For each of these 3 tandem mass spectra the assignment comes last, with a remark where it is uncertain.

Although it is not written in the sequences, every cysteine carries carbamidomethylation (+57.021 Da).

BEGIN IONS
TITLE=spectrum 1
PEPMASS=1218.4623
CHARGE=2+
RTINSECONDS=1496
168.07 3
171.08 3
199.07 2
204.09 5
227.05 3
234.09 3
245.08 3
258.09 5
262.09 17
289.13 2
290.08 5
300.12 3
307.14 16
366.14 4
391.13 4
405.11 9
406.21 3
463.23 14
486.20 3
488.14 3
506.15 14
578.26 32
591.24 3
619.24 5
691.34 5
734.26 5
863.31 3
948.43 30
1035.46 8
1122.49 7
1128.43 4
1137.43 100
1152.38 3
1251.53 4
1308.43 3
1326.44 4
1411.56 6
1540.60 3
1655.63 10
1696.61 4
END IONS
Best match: CETDIDECSS(+79.97)LPCLNGGICR
Estimated probability: 30%
Could also be: CETDIDECS(+79.97)SLPCLNGGICR (confidence 15%)
Neutral mass: 2434.910 Da
Peak assignments, taking the likeliest candidate:
ion	m/z
a_2+	262.09
b_4+	506.15
b_5+	619.24
b_6+	734.26
b_2+	290.08
b_3+	391.13
a_5+	591.24
b_7+	863.31
b_4-H2O+	488.14

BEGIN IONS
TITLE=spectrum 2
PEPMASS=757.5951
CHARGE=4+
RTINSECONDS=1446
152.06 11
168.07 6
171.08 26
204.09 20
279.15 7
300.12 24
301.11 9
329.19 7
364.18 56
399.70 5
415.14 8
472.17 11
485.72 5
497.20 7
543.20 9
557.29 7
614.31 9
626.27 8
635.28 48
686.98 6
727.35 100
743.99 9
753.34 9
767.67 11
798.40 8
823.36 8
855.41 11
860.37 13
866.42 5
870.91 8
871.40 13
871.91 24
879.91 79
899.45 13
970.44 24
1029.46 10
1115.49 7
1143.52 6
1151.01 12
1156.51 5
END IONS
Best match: NGEKGET(+79.97)GAPGLKGENGLPGDNGAP(+15.99)GPMGPR
Estimated probability: 90%
Elemental formula: C121H196N39O48PS; Calculated monoisotopic mass: 3026.3553 Da; Neutral mass: 3026.351 Da
Peak assignments:
ion	m/z
y_7+	727.35
y_7++	364.18
int(P(+15.99)G)	171.08
b_24++	1151.01
y_9+	855.41
b_24+++	767.67
b_23+++	743.99
b_3+	301.11
y_6+	614.31
y_8+	798.40
b_23++	1115.49
y_3+	329.19
y_5+	557.29
y_5++	279.15
b_21+++	686.98
y_8++	399.70

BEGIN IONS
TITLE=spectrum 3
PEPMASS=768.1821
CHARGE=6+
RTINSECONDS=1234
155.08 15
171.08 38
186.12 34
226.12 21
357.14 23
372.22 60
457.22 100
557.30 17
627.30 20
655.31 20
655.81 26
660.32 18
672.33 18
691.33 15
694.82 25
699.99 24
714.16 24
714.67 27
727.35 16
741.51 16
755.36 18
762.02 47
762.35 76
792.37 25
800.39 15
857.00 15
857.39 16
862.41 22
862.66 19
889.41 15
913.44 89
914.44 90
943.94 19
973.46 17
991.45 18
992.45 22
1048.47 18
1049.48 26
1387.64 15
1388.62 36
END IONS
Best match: unidentified
Neutral mass: 4603.049 Da

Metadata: enzyme=trypsin. Dissociation method: HCD.